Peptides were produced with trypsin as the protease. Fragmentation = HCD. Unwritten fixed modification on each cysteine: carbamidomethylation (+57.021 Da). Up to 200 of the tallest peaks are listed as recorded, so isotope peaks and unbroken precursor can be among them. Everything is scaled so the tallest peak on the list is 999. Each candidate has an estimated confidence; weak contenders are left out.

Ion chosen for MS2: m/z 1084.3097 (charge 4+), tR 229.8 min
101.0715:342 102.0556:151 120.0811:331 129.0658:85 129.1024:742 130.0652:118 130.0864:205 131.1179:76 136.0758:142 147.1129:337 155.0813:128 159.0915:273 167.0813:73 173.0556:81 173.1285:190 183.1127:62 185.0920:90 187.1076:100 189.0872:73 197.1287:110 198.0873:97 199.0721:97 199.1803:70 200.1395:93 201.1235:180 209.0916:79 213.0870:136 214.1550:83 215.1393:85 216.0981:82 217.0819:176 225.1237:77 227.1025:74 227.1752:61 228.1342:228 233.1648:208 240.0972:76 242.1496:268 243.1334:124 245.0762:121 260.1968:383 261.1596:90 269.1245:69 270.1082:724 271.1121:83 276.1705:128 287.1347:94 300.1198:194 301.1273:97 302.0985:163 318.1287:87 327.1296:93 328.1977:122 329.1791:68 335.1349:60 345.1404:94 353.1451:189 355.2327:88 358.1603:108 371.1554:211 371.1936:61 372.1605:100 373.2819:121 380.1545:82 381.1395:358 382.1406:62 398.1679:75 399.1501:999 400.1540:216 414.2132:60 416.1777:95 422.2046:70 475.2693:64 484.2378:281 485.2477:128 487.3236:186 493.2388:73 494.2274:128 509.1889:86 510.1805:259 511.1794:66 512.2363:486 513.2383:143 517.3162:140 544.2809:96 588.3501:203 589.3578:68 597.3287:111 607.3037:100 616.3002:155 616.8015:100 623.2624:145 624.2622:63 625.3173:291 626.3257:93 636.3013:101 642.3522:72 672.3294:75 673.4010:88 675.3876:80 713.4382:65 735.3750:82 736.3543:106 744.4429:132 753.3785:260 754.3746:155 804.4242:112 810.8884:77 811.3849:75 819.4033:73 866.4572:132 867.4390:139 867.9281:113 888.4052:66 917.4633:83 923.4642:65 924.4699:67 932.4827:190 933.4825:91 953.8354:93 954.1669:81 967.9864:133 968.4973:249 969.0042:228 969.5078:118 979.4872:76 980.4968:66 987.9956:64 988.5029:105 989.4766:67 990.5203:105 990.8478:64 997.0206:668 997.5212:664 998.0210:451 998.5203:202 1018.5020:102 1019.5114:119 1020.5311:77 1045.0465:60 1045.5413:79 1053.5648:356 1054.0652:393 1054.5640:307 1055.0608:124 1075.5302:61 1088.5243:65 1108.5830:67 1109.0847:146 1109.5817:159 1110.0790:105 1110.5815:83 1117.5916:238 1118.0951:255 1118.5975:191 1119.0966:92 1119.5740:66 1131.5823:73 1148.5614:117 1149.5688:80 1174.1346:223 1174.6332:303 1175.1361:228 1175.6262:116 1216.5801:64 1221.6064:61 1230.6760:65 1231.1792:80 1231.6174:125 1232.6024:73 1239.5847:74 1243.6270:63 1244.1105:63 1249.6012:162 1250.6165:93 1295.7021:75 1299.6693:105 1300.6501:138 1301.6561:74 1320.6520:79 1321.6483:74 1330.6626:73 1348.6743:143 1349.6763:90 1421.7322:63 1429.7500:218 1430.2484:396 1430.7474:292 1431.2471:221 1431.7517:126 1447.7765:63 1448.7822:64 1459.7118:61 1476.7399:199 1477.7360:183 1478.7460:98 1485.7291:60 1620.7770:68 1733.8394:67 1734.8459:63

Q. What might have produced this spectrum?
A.
1. IFKGAASEQSETVQPGDEILQLGGTAMQGLTRFEAWNIIK	firm

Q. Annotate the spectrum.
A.
399.1501  int. PGDE
129.1024  y1-18
270.1082  int. PGD
997.0206  y18^2
997.5212  y18^2 M+1
512.2363  int. PGDEI
998.0210  y18^2 M+2
1430.2484  y26^2 M+1
1054.0652  y19^2 M+1
260.1968  y2
1053.5648  y19^2
101.0715  immonium Q
147.1129  y1
120.0811  immonium F
1054.5640  y19^2 M+2
1174.6332  y21^2 M+1
1430.7474  y26^2 M+2
625.3173  int. PGDEIL
159.0915  immonium W
1118.0951  y20^2 M+1
968.4973  y17^2
1117.5916  y20^2
228.1342  int. LGG
969.0042  y17^2 M+1
1175.1361  y21^2 M+2
1174.1346  y21^2
1431.2471  y26^2 M+3
1429.7500  y26^2
400.1540  int. PGDE M+1
233.1648  a2
130.0864  y1-17
588.3501  b6
998.5203  y18^2 M+3
1476.7399  b14
300.1198  int. SET-18
1118.5975  y20^2 M+2
932.4827  b9
487.3236  y4
1477.7360  b14 M+1
302.0985  int. GDE
1249.6012  b12
1109.5817  y20-17^2 M+1
616.3002  b12-18^2
102.0556  immonium E
1109.0847  y20-17^2
1348.6743  b13
513.2383  int. PGDEI M+1
517.3162  b5
744.4429  y6
485.2477  int. AWNI
1055.0608  y19^2 M+3
328.1977  int. KGAA
373.2819  y3
1019.5114  b10
969.5078  y17^2 M+2
1148.5614  b11
804.4242  b8
358.1603  int. DEI
1110.0790  y20-17^2 M+2
988.5029  y18-17^2
616.8015  b12-18^2 M+1
1478.7460  b14 M+2
198.0873  int. GGT-18
416.1777  int. ASEQ
287.1347  int. GAAS
345.1404  int. SEQ
327.1296  int. SEQ-18
626.3257  int. PGDEIL M+1
1119.0966  y20^2 M+3
933.4825  b9 M+1
261.1596  b2
1349.6763  b13 M+1
355.2327  int. ILQ
673.4010  y5
318.1287  int. SET
271.1121  int. PGD M+1
1110.5815  y20-17^2 M+3
216.0981  int. GGT
1231.1792  y22^2 M+1
675.3876  b7
1149.5688  b11 M+1
1045.5413  y19-17^2 M+1
398.1679  int. QPGD
1330.6626  b13-18
589.3578  b6 M+1
329.1791  int. TVQ
1108.5830  y20-18^2
1230.6760  y22^2
1221.6064  a12
1459.7118  b14-17
1045.0465  y19-17^2
414.2132  int. WNI

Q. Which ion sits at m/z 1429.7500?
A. Peak at m/z 1429.7500, assigned y26^2: the last 26 residues (PGDEILQLGGTAMQGLTRFEAWNIIK), charge 2+.

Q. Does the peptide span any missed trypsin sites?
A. 2: after K3 and R32.

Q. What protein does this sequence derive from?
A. Pro-interleukin-16 (IL16, Q14005), residues 1266 to 1305.

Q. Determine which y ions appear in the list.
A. y1, y2, y3, y4, y5, y6, y17, y18, y19, y20, y21, y22 and y26.